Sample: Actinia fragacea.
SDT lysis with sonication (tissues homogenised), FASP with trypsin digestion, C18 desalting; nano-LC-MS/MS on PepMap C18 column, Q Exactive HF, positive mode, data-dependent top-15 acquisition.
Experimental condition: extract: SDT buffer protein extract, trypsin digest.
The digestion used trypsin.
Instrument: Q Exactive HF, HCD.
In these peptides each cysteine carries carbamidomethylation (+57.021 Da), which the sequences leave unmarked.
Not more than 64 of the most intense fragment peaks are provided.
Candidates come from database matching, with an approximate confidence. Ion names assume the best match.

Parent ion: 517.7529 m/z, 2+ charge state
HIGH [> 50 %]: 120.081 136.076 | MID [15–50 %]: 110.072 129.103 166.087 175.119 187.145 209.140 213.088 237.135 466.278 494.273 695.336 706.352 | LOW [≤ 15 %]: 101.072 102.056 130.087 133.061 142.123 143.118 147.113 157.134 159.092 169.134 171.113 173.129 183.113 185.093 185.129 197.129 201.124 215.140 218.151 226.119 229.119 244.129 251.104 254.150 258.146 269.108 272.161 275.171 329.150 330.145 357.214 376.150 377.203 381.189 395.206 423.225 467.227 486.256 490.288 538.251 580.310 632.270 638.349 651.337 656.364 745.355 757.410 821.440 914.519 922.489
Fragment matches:
- y1 +F, 166.09
- y2 +Y, 329.15
- b2 +HV, 237.14
- b4 +SG, 381.19
- b5 +I, 494.27
- b7 +PD, 706.35
- a2, 209.14
- a5, 466.28
- internal GI-CO, 143.12
- internal GI, 171.11
- internal PD-CO, 185.09
- internal PD, 213.09
- internal VSG-H2O, 226.12
- internal VSG, 244.13
- internal SGI, 258.15
- internal VSGI, 357.21
- internal PDY, 376.15
- immonium H, 110.07
- immonium F, 120.08
- immonium Y, 136.08
Proposed peptides: {"HVSGIPDYF": "secure, 98%"}
Modifications: none
Theoretical neutral mass: 1033.4869 Da
Precursor mass error: +4.2 ppm
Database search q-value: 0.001
Measured neutral mass: 1033.491 Da
Residues the ladder does not order: H1-V2, S3-G4, P6-D7